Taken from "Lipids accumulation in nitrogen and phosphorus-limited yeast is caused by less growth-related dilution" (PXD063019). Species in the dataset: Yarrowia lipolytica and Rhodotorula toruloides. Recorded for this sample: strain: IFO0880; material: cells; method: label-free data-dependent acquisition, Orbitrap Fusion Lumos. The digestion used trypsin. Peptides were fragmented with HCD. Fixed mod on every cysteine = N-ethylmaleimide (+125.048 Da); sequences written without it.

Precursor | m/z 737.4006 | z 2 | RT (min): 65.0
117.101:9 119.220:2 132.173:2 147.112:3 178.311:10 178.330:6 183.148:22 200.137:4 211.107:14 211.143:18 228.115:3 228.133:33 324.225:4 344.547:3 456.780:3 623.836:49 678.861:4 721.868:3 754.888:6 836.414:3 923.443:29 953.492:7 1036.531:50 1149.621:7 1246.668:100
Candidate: VQPILSDEVQAFK, probability 99%
Explained intensity: 86%; Bond coverage: 6 of 12; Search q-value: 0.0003
Fragment assignments: {"y1": 147.112, "internal-PI-CO": 183.148, "a2": 200.137, "b2-NH3": 211.107, "internal-PI": 211.143, "b2": 228.133, "internal-PIL": 324.225, "y11++": 623.836, "y12-H2O++": 678.861, "y7": 836.414, "y8": 923.443, "y9": 1036.531, "y10": 1149.621, "y11": 1246.668}